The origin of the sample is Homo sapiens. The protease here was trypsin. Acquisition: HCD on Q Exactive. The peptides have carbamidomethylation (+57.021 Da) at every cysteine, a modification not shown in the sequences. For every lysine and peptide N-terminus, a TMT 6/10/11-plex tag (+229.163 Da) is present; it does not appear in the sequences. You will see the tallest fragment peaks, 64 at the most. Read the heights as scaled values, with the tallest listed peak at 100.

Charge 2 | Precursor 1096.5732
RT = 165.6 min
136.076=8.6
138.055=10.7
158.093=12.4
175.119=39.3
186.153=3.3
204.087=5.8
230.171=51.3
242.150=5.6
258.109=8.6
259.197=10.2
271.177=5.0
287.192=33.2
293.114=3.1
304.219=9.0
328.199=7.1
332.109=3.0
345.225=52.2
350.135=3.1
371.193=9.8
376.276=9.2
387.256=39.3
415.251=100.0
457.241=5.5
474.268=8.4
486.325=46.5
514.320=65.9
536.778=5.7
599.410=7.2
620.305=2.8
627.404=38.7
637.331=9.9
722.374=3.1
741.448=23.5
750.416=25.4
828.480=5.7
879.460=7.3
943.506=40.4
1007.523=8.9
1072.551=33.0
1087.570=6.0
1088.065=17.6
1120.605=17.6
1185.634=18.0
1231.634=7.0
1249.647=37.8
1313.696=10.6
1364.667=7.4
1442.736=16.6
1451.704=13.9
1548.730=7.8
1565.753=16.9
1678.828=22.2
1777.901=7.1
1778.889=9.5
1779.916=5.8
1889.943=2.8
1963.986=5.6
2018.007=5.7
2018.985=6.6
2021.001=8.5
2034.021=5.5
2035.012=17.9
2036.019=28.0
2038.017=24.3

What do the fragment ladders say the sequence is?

The precursor appears at m/z 1096.5732 with charge 2+; its neutral mass is 2191.132 Da.

y ladder as read from the C-terminus, with water plus a proton (19.018) as the base:
y1 175.119: +156.101 = R
y3 345.225: +170.106 = a gap that may be A + V, or G + L/I (this step gives no order)
y4 474.268: +129.043 = E
y5 637.331: +163.063 = Y
y6 750.416: +113.085 = L/I
y7 879.460: +129.044 = E
y8 1007.523: +128.063 = Q
y9 1120.605: +113.082 = L/I
y10 1249.647: +129.042 = E
y11 1364.667: +115.020 = D
y12 1451.704: +87.037 = S
y13 1565.753: +114.049 = N
y14 1678.828: +113.075 = L/I
y15 1777.901: +99.073 = V
Beyond the last y ion, up to the whole peptide (MH+): 414.24 = a gap that may be A + N, or G + Q, after taking off the terminal +229.16 (this step gives no order)

From a start of one proton (1.007), the b ions read from the N-terminal end:
b1 287.192: +286.185 = G with the terminal +229.16
b2 415.251: +128.059 = Q
b3 514.320: +99.069 = V
b4 627.404: +113.084 = L/I
b5 741.448: +114.044 = N
b6 828.480: +87.032 = S
b7 943.506: +115.026 = D
b8 1072.551: +129.045 = E
b9 1185.634: +113.083 = L/I
b10 1313.696: +128.062 = Q
b11 1442.736: +129.040 = E

Together the steps give GQVLNSDELQELYE[gap 170.106]R, with each open stretch written as its mass. Mass does not tell L from I, so L stands for either.

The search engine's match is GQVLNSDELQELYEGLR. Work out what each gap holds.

The gap of 170.106 is GL, calculated 170.106.
Total: 2191.132 Da calculated, 2191.132 Da from the precursor.

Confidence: very strong
Fragment assignments: b2 = 415.251; b3 = 514.320; y3 = 345.225; intact tag = 230.171; a3 = 486.325; b7 = 943.506; y1 = 175.119; a2 = 387.256; b4 = 627.404; y10 = 1249.647; b1 = 287.192; b8 = 1072.551; y6 = 750.416; b5 = 741.448; y14 = 1678.828; b9 = 1185.634; y9 = 1120.605; precursor-NH3++ = 1088.065; y13 = 1565.753; b11 = 1442.736; y12 = 1451.704; y1-NH3 = 158.093; b10 = 1313.696; a1 = 259.197; y5 = 637.331; internal ELQ = 371.193; y8 = 1007.523; imm(Y) = 136.076; internal QE = 258.109; y4 = 474.268; y13-NH3 = 1548.730; y11 = 1364.667; y7 = 879.460; a4 = 599.410; y15 = 1777.901; y3-NH3 = 328.199; y10-H2O = 1231.634; precursor-H2O++ = 1087.570; b6 = 828.480; internal LQ = 242.150; y4-NH3 = 457.241; y2-NH3 = 271.177; internal YE = 293.114; internal YEG = 350.135; internal SDE = 332.109; y5-NH3 = 620.305